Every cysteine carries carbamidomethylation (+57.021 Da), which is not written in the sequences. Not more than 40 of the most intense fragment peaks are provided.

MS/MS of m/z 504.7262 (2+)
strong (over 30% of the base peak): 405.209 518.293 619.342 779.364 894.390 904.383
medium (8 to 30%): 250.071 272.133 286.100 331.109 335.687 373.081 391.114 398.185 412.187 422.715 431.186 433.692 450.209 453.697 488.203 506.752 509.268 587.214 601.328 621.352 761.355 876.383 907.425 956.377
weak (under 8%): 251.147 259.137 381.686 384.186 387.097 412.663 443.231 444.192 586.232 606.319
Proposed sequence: NDCTIETR (high, 99%)
Monoisotopic mass: 1007.4342 Da | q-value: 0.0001 | Order not shown by the fragments: E6-R8
What each peak is: 405.209 y3 +ETR | 518.293 y4 +I | 619.342 y5 +T | 779.364 y6 +C | 894.390 y7 +D | 259.137 y2-NH3 | 601.328 y5-H2O | 761.355 y6-H2O | 876.383 y7-H2O | 373.081 b3-NH3 | 586.232 b5-H2O | 587.214 b5-NH3

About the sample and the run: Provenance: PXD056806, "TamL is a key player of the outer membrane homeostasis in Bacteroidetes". Species of origin: Flavobacterium johnsoniae. Conditions of this sample: medium: CYE medium. The peptides come from proteins digested with trypsin. Instrument = timsTOF Pro.